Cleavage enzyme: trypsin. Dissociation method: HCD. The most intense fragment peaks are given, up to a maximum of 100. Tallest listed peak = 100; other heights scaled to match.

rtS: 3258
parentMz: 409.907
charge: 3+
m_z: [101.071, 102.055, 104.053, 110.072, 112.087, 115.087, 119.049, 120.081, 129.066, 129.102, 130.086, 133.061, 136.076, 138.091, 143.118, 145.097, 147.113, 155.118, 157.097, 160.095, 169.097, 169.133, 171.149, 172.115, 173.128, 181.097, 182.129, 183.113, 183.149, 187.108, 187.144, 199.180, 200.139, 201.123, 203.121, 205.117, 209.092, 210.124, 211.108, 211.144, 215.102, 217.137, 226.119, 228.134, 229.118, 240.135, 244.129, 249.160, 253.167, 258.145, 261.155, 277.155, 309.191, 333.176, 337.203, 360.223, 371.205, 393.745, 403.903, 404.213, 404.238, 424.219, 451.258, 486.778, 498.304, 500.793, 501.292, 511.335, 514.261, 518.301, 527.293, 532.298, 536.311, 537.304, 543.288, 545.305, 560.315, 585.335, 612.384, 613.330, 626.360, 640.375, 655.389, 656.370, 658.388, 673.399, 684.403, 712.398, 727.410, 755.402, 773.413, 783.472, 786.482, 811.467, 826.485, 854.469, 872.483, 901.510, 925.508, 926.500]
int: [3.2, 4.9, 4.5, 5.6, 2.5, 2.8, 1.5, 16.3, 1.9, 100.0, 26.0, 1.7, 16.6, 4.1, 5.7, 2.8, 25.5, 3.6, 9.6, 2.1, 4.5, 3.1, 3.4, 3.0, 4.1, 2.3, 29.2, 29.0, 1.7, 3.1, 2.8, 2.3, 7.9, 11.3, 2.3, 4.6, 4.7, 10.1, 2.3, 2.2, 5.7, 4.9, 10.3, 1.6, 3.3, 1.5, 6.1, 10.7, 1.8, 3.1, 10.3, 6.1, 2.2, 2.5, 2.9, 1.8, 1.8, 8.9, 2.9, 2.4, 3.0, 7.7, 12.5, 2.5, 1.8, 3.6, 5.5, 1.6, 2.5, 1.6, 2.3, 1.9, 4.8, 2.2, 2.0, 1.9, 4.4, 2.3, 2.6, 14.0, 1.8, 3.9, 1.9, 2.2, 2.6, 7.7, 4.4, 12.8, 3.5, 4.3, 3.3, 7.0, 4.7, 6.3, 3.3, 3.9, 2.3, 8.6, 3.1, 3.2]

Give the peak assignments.
mz,ion
147.11,y1 +K
333.18,y3 +GE
404.21,y4 +A
560.32,y5 +R
673.40,y6 +I
337.20,y6^2
786.48,y7 +L
393.75,y7^2
901.51,y8 +D
451.26,y8^2
500.79,y9^2 +V
228.13,b2 +QV
129.10,y1-18
130.09,y1-17
258.15,y2-18
543.29,y5-17
655.39,y6-18
656.37,y6-17
210.12,b2-18
211.11,b2-17
309.19,b3-18
424.22,b4-18
537.30,b5-18
532.30,b10-18^2
101.07,a1
200.14,a2
403.90,prec-18^3
498.30,int. DLIR
102.06,imm(E)
112.09,imm(R-17)
404.24,prec-18^3 isotope

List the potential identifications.
1. QVVDLIRAGEK | 0.99

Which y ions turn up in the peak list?
y1, y3, y4, y5, y6, y7, y8 and y9.

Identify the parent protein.
Sorting nexin-27 (Snx27, Q3UHD6), residues 114 to 124.